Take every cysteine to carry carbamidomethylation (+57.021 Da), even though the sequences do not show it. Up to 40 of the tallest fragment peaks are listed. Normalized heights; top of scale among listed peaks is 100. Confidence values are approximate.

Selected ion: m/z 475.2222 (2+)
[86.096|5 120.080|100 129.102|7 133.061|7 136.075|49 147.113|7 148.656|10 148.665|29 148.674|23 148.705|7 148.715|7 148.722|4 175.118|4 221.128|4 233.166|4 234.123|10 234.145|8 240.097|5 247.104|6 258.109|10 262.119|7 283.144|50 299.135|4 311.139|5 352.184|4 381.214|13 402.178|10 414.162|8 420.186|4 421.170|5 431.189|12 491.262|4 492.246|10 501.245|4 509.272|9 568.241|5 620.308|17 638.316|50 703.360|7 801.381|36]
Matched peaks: 120.08: F immonium, 133.06: y1, 234.12: a2, 247.10: y2, 262.12: b2, 299.14: PSN internal, 402.18: b4-H2O, 414.16: y4-NH3, 420.19: b4, 431.19: y4, 501.25: b5-H2O
Putative peptide: NFGTVPSNN
Confidence in the match: 85%
Modified residues: none
Error: -0.3 ppm
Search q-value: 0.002
Protein match: Importin-8 (IPO8, O15397)
Protein's organism: Homo sapiens
Residues whose order the peaks leave open: N1-F2, G3-T4, P6-S7

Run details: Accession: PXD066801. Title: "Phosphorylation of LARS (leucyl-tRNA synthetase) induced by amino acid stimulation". Taxonomy: Homo sapiens. Experimental condition: strain: HEK293T; material: cells; genotype: overexpression of FLAG-tagged LARS; extract: anti-FLAG affinity purification, in-gel digest of LARS band. Digestion: trypsin. MS instrument: Orbitrap Eclipse.